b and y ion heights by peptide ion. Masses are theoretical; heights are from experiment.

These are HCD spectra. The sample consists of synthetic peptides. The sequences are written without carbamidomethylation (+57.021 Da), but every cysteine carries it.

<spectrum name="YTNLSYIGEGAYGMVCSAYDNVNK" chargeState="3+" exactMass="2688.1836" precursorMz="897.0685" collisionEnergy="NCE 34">
<mz_values>147.113 261.156 265.118 360.224 379.161 474.267 492.245 579.277 589.294 742.341 752.357 823.394 855.425 910.427 1070.457 1169.526 1169.547 1357.588 1520.651 1520.673</mz_values>
<intensity_values>55.3 79.4 10.6 9.2 21.7 39.8 18.0 21.4 45.6 12.8 69.8 43.7 17.7 68.7 100.0 66.8 66.8 25.0 17.4 17.4</intensity_values>
<ann>"y1" "y2" "b2" "y3" "b3" "y4" "b4" "b5" "y5" "b6" "y6" "y7" "b7" "y8" "y9" "y10" "b11" "y12" "y13" "b14"</ann>
</spectrum>

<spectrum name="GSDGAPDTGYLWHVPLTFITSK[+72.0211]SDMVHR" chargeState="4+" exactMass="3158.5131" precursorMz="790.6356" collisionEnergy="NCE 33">
<mz_values>145.061 175.119 260.088 312.178 317.109 372.677 388.146 411.246 472.735 516.251 542.287 566.774 623.316 657.314 744.346 747.375 852.443 901.977 924.799 944.462 1031.494 1063.546 1132.542 1245.626 1280.655 1392.694 1493.742 1703.879 1802.947</mz_values>
<intensity_values>14.6 21.5 15.7 15.6 11.4 3.3 25.9 8.7 8.0 6.8 21.0 10.6 3.6 18.0 59.2 7.2 23.1 3.6 9.0 25.8 60.1 4.4 100.0 26.5 9.7 15.3 8.4 32.0 3.2</intensity_values>
<ann>"b2" "y1" "b3" "y2" "b4" "y6++" "b5" "y3" "y7++" "y8++" "y4" "y9++" "y10++" "y5" "y6" "y12++" "y14++" "y15++" "y23+++" "y7" "y8" "y17++" "y9" "y10" "y21++" "y11" "y12" "y14" "y15"</ann>
</spectrum>

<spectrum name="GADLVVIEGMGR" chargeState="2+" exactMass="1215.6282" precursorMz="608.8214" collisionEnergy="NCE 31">
<mz_values>129.066 175.119 232.140 244.093 357.177 420.202 430.737 456.245 549.245 555.314 662.329 668.398 761.397 797.440 854.462 860.466 973.550 985.502 1042.524 1088.577</mz_values>
<intensity_values>17.5 28.0 5.8 55.0 36.8 31.2 1.3 21.0 30.1 6.1 54.0 0.2 100.0 1.3 1.1 33.5 4.0 2.0 0.5 2.4</intensity_values>
<ann>"b2" "y1" "y2" "b3" "b4" "y4" "y8++" "b5" "y5" "b6" "y6" "b7" "y7" "b8" "b9" "y8" "y9" "b10" "b11" "y10"</ann>
</spectrum>

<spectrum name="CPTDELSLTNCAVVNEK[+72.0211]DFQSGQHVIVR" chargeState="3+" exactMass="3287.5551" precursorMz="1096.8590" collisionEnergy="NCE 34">
<mz_values>175.119 274.187 387.271 486.340 585.823 623.399 743.394 751.457 807.915 808.479 864.937 895.511 914.471 1023.569 1170.638 1285.665 1485.781 1614.823 1728.866 1827.935 1927.003</mz_values>
<intensity_values>86.7 41.5 72.8 33.3 11.4 45.8 13.3 8.7 5.5 50.3 19.1 100.0 15.3 60.4 83.4 90.9 57.9 24.6 76.5 46.5 9.7</intensity_values>
<ann>"y1" "y2" "y3" "y4" "y10++" "y5" "y12++" "y6" "y13++" "y7" "y14++" "y8" "y15++" "y9" "y10" "y11" "y12" "y13" "y14" "y15" "y16"</ann>
</spectrum>

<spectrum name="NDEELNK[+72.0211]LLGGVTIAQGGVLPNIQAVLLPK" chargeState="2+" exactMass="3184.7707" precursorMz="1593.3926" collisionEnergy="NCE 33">
<mz_values>147.113 230.077 244.166 357.250 359.120 470.334 488.162 601.246 640.439 915.405 1028.490 1092.678 1205.762 1617.969</mz_values>
<intensity_values>16.5 33.6 100.0 24.6 23.4 23.6 45.1 16.9 14.8 62.7 43.6 76.8 31.5 34.7</intensity_values>
<ann>"y1" "b2" "y2" "y3" "b3" "y4" "b4" "b5" "y6" "b7" "b8" "y10" "y11" "y16"</ann>
</spectrum>

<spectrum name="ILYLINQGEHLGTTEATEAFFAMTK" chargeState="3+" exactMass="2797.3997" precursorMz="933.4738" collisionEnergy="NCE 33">
<mz_values>147.113 227.175 248.160 379.201 390.239 450.238 503.323 597.307 744.375 815.412 877.925 944.455 970.957 1045.502 1092.007 1116.539 1148.549 1181.631 1205.091 1245.582 1286.623 1346.630 1447.677 1504.699 1617.783</mz_values>
<intensity_values>12.5 100.0 31.5 26.0 92.5 30.5 17.4 24.7 19.3 25.1 11.5 10.8 7.5 19.1 22.1 13.1 21.0 3.7 7.7 6.6 17.2 11.8 6.9 31.0 11.5</intensity_values>
<ann>"y1" "b2" "y2" "y3" "b3" "y4" "b4" "y5" "y6" "y7" "y16++" "y8" "y18++" "y9" "y20++" "y10" "y21++" "b10" "y22++" "y11" "y23++" "y12" "y13" "y14" "y15"</ann>
</spectrum>

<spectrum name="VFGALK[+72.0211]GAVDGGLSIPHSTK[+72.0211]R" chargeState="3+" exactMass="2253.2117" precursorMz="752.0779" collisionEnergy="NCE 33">
<mz_values>175.119 247.144 304.166 350.690 375.203 375.235 399.217 455.759 476.283 488.287 499.275 555.817 563.315 584.328 612.838 670.352 688.403 700.374 719.886 745.424 755.405 783.915 797.426 816.461 883.973 910.510 915.530 940.499 940.515 997.543 1004.545 1030.557 1110.627 1144.600 1167.648 1224.670 1339.696 1438.765 1509.802 1566.823</mz_values>
<intensity_values>4.4 7.1 16.5 4.0 7.9 1.4 12.2 0.7 2.9 3.4 1.6 0.5 8.9 1.3 3.8 3.9 2.9 6.2 3.1 0.8 2.5 12.3 100.0 1.5 6.9 8.1 1.0 1.5 1.5 16.9 2.3 0.4 3.9 1.0 4.1 11.4 13.3 4.6 1.4 5.4</intensity_values>
<ann>"y1" "b2" "b3" "y5++" "b4" "y2" "y6++" "y7++" "y3" "b5" "y8++" "y9++" "y4" "y10++" "y11++" "y12++" "b6" "y5" "y13++" "b7" "y14++" "y15++" "y6" "b8" "y16++" "y7" "b9" "b19++" "y17++" "y8" "y19++" "b10" "y9" "b12" "y10" "y11" "y12" "y13" "y14" "y15"</ann>
</spectrum>

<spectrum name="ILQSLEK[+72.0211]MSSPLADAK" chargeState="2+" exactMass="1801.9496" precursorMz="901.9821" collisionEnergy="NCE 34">
<mz_values>147.113 218.150 227.175 333.177 355.234 404.214 442.266 517.298 614.351 684.393 701.383 788.415 919.455 1119.571 1248.614 1361.698 1448.730</mz_values>
<intensity_values>24.0 37.8 53.5 27.7 19.6 29.3 18.9 4.0 100.0 4.2 39.5 87.7 73.3 47.7 54.5 23.3 37.0</intensity_values>
<ann>"y1" "y2" "b2" "y3" "b3" "y4" "b4" "y5" "y6" "b6" "y7" "y8" "y9" "y10" "y11" "y12" "y13"</ann>
</spectrum>